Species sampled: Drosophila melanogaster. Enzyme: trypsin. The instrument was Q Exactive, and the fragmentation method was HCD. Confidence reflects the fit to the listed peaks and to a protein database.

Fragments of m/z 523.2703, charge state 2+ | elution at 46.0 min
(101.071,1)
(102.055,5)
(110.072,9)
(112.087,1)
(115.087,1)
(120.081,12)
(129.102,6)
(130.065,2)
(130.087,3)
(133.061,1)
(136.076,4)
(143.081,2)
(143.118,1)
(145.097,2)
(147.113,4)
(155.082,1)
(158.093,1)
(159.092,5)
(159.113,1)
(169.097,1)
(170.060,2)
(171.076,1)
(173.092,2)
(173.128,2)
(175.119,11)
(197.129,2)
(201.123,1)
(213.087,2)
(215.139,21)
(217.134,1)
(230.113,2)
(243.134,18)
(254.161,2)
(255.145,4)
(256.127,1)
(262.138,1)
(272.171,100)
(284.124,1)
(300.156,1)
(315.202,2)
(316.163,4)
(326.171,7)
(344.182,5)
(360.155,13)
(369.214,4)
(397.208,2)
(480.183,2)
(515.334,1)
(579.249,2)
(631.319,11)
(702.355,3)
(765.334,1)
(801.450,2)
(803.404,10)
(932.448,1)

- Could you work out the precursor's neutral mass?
  1044.526 Da = 2 × (m/z − 1.00728).

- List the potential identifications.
  LETAPFDPR - very high

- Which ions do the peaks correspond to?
  102.055 imm. E, 112.087 imm. R-NH3, 120.081 imm. F, 145.097 internal TA-CO, 155.082 internal TA-H2O, 158.093 y1-NH3, 169.097 internal AP, 173.092 internal TA, 175.119 y1, 213.087 internal DP, 215.139 a2, 243.134 b2, 254.161 y2-H2O, 255.145 y2-NH3, 272.171 y2, 316.163 y5++, 326.171 b3-H2O, 344.182 b3, 360.155 internal PFD, 397.208 b4-H2O, 631.319 y5, 702.355 y6, 803.404 y7, 932.448 y8

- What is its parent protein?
  Cytochrome c oxidase subunit 6B1 (CG14235-RA, C1C592), residues 52 to 60 (shared; other genes: 1).

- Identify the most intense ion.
  The annotation at m/z 272.171 is y2, which stands for the last 2 residues (PR), charge 1+.

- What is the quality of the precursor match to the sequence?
  The expected m/z is 523.2693, making the error +1.9 ppm.

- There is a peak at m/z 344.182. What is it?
  At m/z 344.182: b3, corresponding to the first 3 residues (LET), charge 1+.